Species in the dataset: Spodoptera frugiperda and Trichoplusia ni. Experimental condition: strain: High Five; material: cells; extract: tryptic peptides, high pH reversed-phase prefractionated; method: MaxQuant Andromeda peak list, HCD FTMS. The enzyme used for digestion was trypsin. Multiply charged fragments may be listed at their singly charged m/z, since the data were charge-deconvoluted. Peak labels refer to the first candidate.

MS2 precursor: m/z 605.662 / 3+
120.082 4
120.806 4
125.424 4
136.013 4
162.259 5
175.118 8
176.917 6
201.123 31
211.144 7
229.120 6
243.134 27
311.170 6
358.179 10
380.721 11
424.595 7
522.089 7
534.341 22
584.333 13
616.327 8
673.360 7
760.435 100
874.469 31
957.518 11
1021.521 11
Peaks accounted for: y6 760.435 | a2 201.123 | y7 874.469 | int. IE 243.134 | y4 534.341 | b5 584.333 | y6^2 380.721 | y8 1021.521 | y8-CH4SO 957.518 | int. PLM[+15.9949] 358.179 | y10^2 616.327 | y1 175.118 | int. LP 211.144 | b2 229.120 | immonium F 120.082
ID: EVIELPLM[+15.9949]NPELFVR
How sure: 0.99
Theoretical neutral mass: 1813.9648 Da | Backbone bonds with an ion: 7 of 14